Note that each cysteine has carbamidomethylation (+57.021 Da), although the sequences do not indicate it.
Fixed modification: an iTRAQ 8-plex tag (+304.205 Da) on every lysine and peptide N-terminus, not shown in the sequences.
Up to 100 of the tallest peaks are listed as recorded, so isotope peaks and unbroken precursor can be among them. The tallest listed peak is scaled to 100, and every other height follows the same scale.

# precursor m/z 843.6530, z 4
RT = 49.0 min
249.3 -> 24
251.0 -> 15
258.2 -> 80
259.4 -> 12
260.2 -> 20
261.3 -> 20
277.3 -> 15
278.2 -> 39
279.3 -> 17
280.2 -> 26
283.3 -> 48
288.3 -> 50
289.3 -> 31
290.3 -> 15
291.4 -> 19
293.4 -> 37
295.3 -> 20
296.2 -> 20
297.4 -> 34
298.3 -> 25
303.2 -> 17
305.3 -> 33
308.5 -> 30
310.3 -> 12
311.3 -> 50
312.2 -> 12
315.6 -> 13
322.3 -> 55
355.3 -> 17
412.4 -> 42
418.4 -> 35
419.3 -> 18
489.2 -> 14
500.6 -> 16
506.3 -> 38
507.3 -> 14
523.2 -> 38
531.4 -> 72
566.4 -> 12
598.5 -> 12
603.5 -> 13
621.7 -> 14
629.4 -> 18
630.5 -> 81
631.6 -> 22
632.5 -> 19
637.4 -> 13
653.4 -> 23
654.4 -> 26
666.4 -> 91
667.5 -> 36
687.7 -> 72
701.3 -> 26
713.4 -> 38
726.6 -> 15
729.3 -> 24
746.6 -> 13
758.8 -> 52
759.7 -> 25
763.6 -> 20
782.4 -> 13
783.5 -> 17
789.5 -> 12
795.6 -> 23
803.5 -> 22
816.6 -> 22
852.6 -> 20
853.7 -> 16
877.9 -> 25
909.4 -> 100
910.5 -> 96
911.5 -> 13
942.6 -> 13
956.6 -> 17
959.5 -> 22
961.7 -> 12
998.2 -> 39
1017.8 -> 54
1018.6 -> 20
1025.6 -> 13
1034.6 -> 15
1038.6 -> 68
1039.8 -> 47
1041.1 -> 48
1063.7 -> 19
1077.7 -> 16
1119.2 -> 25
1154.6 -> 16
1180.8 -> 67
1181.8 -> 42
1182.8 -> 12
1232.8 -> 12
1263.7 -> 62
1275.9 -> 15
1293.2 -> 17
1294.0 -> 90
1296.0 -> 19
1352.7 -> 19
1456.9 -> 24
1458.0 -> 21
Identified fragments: 322.3 y2 +M[Oxidation]R, 506.3 y4 +AL, 666.4 y5 +C, 795.6 y6 +E, 852.6 y7 +G, 909.4 y8 +G, 1038.6 y9 +E, 1263.7 y11 +PQ, 746.6 y13++ +LD, 803.5 y14++ +N, 418.4 b1 +L, 531.4 b2 +L, 630.5 b3 +V, 687.7 b4 +G, 758.8 b5 +A, 1017.8 b8 +SDG, 1180.8 b9 +Y, 1294.0 b10 +L, 1456.9 b11 +Y, 1275.9 b10-H2O, 507.3 y4 isotope, 631.6 b3 isotope, 667.5 y5 isotope, 759.7 b5 isotope, 1018.6 b8 isotope, 1039.8 y9 isotope, 1181.8 b9 isotope, 1458.0 b11 isotope
Proposed peptide: LLVGASDGYLYM[Oxidation]YNLDPQEGGECALM[Oxidation]R (99%)
Precursor error: +0.1 ppm
Matched intensity: 43%
Bond coverage: 19 of 26
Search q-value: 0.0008
Protein: WD repeat domain phosphoinositide-interacting protein 2 (Wipi2, Q6AY57)
Position in protein: 327-353

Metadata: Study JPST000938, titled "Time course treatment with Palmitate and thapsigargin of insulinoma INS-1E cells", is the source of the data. Sample: Rattus rattus. Digestion was done with trypsin. Peptides were fragmented with CID and the spectra were recorded on LTQ Orbitrap Velos. Fragments were measured at unit resolution, so match them within 0.5 m/z.